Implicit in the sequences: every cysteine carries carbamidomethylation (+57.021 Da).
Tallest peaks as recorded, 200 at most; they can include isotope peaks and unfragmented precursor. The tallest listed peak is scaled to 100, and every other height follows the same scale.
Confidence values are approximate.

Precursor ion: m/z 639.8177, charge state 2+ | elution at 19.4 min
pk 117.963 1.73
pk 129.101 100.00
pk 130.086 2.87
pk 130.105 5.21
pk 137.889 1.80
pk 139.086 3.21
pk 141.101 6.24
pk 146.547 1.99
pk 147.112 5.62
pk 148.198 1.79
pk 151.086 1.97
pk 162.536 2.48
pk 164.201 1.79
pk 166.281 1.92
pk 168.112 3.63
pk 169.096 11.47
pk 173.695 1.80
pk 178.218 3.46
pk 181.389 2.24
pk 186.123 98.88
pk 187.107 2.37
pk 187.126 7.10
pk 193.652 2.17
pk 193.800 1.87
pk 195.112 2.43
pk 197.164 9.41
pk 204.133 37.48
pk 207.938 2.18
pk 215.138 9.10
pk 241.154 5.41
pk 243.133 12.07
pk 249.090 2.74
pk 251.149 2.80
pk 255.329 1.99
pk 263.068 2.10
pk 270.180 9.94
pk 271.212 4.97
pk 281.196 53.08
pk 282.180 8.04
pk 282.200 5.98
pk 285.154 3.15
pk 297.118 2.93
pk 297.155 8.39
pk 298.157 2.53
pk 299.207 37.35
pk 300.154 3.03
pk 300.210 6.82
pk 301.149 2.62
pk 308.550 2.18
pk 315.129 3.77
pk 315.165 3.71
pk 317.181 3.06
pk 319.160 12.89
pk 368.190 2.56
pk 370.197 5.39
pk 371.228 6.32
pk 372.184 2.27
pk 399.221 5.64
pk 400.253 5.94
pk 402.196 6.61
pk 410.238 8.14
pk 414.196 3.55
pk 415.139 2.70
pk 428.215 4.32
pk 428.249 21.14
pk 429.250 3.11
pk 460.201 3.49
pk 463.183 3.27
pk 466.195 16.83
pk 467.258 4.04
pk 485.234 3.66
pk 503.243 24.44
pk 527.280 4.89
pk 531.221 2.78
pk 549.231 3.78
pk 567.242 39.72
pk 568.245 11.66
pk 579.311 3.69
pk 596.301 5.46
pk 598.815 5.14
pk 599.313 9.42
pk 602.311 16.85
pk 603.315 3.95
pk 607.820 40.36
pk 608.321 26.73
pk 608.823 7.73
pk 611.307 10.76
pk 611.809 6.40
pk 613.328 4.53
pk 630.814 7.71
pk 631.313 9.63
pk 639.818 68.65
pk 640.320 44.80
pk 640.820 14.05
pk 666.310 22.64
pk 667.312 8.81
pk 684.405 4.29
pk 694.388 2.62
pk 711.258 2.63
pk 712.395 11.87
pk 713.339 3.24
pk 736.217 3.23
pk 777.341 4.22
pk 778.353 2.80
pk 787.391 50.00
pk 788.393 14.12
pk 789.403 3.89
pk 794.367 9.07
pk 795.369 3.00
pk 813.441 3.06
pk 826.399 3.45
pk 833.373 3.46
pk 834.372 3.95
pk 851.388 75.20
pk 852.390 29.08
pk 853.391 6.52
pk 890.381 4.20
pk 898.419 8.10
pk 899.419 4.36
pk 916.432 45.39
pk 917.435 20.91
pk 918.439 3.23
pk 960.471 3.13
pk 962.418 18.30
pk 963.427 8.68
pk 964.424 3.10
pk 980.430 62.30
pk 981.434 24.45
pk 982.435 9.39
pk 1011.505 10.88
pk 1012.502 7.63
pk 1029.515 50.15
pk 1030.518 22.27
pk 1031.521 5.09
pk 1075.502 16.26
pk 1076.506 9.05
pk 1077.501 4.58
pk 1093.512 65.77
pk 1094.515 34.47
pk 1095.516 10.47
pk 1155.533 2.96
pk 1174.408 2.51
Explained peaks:
  129.101 y1-H2O
  186.123 b2
  851.388 y8
  639.818 p++
  1093.512 y10
  980.430 y9
  281.196 b3-H2O
  1029.515 y10-CH4SO
  787.391 y8-CH4SO
  916.432 y9-CH4SO
  640.320 p++ isotope
  607.820 p-CH4SO++
  567.242 y5
  204.133 y2
  299.207 b3
  1094.515 y10 isotope
  852.390 y8 isotope
  608.321 p-CH4SO++ isotope
  981.434 y9 isotope
  503.243 y5-CH4SO
  666.310 y6
  1030.518 y10-CH4SO isotope
  428.249 b4
  917.435 y9-CH4SO isotope
  962.418 y9-H2O
  602.311 y6-CH4SO
  466.195 y4
  1075.502 b10
  788.393 y8-CH4SO isotope
  640.820 p++ 2nd isotope
  319.160 y3
  243.133 int. LE
  712.395 b7
  568.245 y5 isotope
  169.096 b2-NH3
  1011.505 b10-CH4SO
  611.307 y11++
  1095.516 y10 2nd isotope
  631.313 p-H2O++ isotope
  982.435 y9 2nd isotope
  215.138 int. LE-CO
  794.367 y7
  1076.506 b10 isotope
  667.312 y6 isotope
  963.427 y9-H2O isotope
  410.238 b4-H2O
  282.180 b3-NH3
  608.823 p-CH4SO++ 2nd isotope
  630.814 p-H2O++
  1012.502 b10-CH4SO isotope
  187.126 b2 isotope
  300.210 b3 isotope
  402.196 y4-CH4SO
  853.391 y8 2nd isotope
  611.809 y11++ isotope
  371.228 int. KLE
  282.200 b3-H2O isotope
  400.253 a4
  147.112 y1
  596.301 b6-NH3
  130.105 y1-H2O isotope
  1031.521 y10-CH4SO 2nd isotope
  271.212 a3
  1077.501 b10 2nd isotope
  613.328 b6
  428.215 int. LEGQ
  684.405 a7
  777.341 y7-NH3
  467.258 b5-H2O
  603.315 y6-CH4SO isotope
  789.403 y8-CH4SO 2nd isotope
  549.231 y5-H2O
  315.129 int. EGQ
  579.311 y11-CH4SO++
  168.112 b2-H2O
  414.196 int. EGQV
  833.373 y8-H2O
  463.183 int. VTM(+15.99)D
  918.439 y9-CH4SO 2nd isotope
  285.154 int. GQV
  960.471 b9
  429.250 b4 isotope
  964.424 y9-H2O 2nd isotope
  813.441 b8
  300.154 int. LEG
  795.369 y7 isotope
  297.118 int. EGQ-H2O
  130.086 y1-NH3
  249.090 int. TM(+15.99)
  694.388 b7-H2O
  301.149 y3-H2O
  187.107 y2-NH3
  263.068 int. M(+15.99)D
Rank 1: GKLEGQVTM(+15.99)DGK [99%]
Modifications: oxidation on M9
Monoisotopic mass: 1277.6286 Da
Error: -6.0 ppm
Share of listed intensity explained: 90%
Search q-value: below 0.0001
Source protein: AsmA family protein (Fjoh_3185, A5FF12)
Species: Flavobacterium johnsoniae
Order not fixed by the main ion series: none

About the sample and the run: Origin (species): Flavobacterium johnsoniae UW101. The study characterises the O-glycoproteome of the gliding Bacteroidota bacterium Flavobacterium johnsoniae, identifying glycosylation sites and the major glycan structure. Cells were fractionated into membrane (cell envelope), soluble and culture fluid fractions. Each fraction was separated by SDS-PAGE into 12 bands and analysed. Sample details: strain: UW101; material: soluble fraction; extract: SDS-PAGE gel bands, trypsin digest. Proteins were subjected to digestion with trypsin. Analysis was carried out on Orbitrap Fusion Lumos.